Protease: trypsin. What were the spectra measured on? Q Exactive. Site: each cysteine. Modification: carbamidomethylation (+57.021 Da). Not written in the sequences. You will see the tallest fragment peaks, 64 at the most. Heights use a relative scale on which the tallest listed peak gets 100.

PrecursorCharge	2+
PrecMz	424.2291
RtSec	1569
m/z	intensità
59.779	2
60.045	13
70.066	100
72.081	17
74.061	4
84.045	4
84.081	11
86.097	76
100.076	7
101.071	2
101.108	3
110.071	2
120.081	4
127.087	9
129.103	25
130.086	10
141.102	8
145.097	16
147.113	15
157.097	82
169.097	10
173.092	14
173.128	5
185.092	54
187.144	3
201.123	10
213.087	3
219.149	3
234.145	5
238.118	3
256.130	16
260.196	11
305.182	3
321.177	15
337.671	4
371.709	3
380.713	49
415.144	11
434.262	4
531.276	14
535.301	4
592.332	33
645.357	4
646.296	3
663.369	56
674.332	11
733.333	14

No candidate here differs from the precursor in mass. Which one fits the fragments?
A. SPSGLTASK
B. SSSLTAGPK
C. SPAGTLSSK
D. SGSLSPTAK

C, sequence SPAGTLSSK. Match counts for b and y ions: 6 for A, 2 for B, 9 for C and 2 for D.

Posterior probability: 0.99
Labelled peaks: 147.113 (y1), 234.145 (y2), 321.177 (y3), 434.262 (y4), 592.332 (y6), 663.369 (y7), 380.713 (y8++), 185.092 (b2), 256.130 (b3), 129.103 (y1-H2O), 130.086 (y1-NH3), 645.357 (y7-H2O), 371.709 (y8-H2O++), 238.118 (b3-H2O), 60.045 (a1), 157.097 (a2), 141.102 (internal PA-CO), 169.097 (internal PA), 173.128 (internal LS-CO), 201.123 (internal LS), 70.066 (immonium P), 74.061 (immonium T), 84.081 (immonium K-NH3), 86.097 (immonium L/I), 101.108 (immonium K)